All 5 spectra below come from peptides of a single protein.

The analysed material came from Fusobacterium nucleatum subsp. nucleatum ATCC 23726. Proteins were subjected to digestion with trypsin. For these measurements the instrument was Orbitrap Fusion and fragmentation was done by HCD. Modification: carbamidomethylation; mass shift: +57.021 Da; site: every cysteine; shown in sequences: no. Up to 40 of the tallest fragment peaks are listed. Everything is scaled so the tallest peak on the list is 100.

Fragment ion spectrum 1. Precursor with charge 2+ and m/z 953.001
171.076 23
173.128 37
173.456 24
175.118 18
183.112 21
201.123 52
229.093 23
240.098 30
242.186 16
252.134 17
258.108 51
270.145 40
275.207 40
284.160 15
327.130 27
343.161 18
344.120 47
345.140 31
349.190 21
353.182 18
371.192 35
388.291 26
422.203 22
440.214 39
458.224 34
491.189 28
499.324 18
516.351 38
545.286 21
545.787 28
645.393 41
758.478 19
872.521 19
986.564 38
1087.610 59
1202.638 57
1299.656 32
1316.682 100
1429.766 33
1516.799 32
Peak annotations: 275.207 is y2 | 388.291 is y3 | 516.351 is y4 | 645.393 is y5 | 758.478 is y6 | 872.521 is y7 | 986.564 is y8 | 1087.610 is y9 | 1202.638 is y10 | 1316.682 is y11 | 1429.766 is y12 | 1516.799 is y13 | 201.123 is b2 | 499.324 is y4-NH3 | 1299.656 is y11-NH3 | 183.112 is b2-H2O | 270.145 is b3-H2O | 371.192 is b4-H2O | 458.224 is b5-H2O | 173.128 is a2 | 229.093 is int(NN) | 240.098 is int(EQ-H2O) | 242.186 is int(LK) | 258.108 is int(EQ) | 343.161 is int(LND)
Proposed peptides:
1) ISSTSLNDTNNLEQLKK - 99%

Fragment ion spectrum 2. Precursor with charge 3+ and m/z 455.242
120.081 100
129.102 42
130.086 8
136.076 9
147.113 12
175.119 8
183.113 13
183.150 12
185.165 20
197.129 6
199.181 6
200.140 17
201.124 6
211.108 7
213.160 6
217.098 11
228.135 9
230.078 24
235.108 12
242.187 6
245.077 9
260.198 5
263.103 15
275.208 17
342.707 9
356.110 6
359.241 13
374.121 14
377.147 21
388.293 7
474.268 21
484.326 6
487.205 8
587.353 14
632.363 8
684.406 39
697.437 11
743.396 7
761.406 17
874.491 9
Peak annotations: 147.113 is y1 | 275.208 is y2 | 388.293 is y3 | 632.363 is y5 | 761.406 is y6 | 874.491 is y7 | 263.103 is b2 | 377.147 is b3 | 129.102 is y1-H2O | 130.086 is y1-NH3 | 743.396 is y6-H2O | 235.108 is a2 | 356.110 is int(EDE-H2O) | 374.121 is int(EDE) | 487.205 is int(IEDE) | 120.081 is immonium F
Proposed peptides:
1) FDNLIEDEIKK - 99%

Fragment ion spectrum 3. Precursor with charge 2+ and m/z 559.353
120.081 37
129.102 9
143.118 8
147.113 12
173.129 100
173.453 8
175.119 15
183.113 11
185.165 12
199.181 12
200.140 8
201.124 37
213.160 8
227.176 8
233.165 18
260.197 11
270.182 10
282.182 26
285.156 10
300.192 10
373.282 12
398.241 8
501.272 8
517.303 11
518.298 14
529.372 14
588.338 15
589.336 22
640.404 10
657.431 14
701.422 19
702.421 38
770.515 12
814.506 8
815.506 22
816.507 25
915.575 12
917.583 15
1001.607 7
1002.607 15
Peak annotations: 147.113 is y1 | 260.197 is y2 | 373.282 is y3 | 529.372 is y5 | 657.431 is y6 | 770.515 is y7 | 917.583 is y8 | 201.124 is b2 | 589.336 is b5 | 129.102 is y1-H2O | 640.404 is y6-NH3 | 183.113 is b2-H2O | 173.129 is a2 | 185.165 is int(VL-CO) | 199.181 is int(LL-CO) | 213.160 is int(VL) | 227.176 is int(LL) | 270.182 is int(GVL) | 285.156 is int(QGV) | 398.241 is int(LQGV) | 120.081 is immonium F
Proposed peptides:
1) SIFLQGVLLK - 99%

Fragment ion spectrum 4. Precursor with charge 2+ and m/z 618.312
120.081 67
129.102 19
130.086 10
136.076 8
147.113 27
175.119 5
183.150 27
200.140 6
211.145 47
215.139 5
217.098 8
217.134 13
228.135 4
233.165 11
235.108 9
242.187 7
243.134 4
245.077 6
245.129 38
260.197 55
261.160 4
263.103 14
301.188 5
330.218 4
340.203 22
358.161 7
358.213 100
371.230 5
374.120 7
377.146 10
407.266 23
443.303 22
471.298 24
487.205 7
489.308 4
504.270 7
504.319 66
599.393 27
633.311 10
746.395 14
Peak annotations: 147.113 is y1 | 260.197 is y2 | 504.270 is y4 | 633.311 is y5 | 746.395 is y6 | 263.103 is b2 | 377.146 is b3 | 129.102 is y1-H2O | 130.086 is y1-NH3 | 242.187 is y2-H2O | 371.230 is y3-H2O | 235.108 is a2 | 358.161 is int(IED) | 374.120 is int(EDE) | 487.205 is int(IEDE) | 120.081 is immonium F
Proposed peptides:
1) FDNLIEDEIK - 99%

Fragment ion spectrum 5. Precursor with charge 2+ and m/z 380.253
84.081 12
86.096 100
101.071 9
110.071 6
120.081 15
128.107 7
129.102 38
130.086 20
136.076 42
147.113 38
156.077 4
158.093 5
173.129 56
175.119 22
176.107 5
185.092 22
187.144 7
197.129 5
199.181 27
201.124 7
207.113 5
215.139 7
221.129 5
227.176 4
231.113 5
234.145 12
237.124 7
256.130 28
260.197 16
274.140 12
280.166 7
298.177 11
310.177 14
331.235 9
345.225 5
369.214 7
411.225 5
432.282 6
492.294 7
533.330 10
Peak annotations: 147.113 is y1 | 260.197 is y2 | 331.235 is y3 | 432.282 is y4 | 533.330 is y5 | 227.176 is b2 | 129.102 is y1-H2O | 130.086 is y1-NH3 | 199.181 is a2 | 256.130 is int(TTA-H2O) | 274.140 is int(TTA) | 84.081 is immonium K-NH3 | 86.096 is immonium L/I
Proposed peptides:
1) ILTTALK - 98%

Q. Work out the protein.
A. Oxidoreductase, aldo/keto reductase family protein (HMPREF0397_1947, D5RFG2).

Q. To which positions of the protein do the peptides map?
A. ILTTALK (29-35), ISSTSLNDTNNLEQLKK (69-85), SIFLQGVLLK (184-193), FDNLIEDEIK (208-217), FDNLIEDEIKK (208-218).

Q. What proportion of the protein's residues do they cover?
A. 16% of the protein: 45 of 290 residues.